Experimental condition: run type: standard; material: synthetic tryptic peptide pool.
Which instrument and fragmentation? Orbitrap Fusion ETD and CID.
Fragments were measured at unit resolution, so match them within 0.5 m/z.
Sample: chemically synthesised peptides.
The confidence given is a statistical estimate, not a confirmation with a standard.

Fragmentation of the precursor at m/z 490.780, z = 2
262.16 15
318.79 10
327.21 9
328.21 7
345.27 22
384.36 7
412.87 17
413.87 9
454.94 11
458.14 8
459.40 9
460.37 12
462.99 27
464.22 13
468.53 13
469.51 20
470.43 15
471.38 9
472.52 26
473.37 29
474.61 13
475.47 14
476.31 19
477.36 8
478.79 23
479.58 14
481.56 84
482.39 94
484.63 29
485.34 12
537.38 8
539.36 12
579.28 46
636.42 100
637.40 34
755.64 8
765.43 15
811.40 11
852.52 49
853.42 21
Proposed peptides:
1. KSEPPAPVR, 98%
Elemental formula: C43H73N13O13
Calculated monoisotopic mass: 979.5451 Da
Bonds covered: 3 of 8
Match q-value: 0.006
Precursor neutral mass: 979.545 Da
Explained peaks:
* 636.42 = y_6
* 318.79 = y_6^2
* 765.43 = y_7
* 852.52 = y_8
* 345.27 = b_3
* 327.21 = b_3-H2O
* 539.36 = y_5 or b_5
* 481.56 = p-H2O^2
* 637.40 = y_6 iso1
* 853.42 = y_8 iso1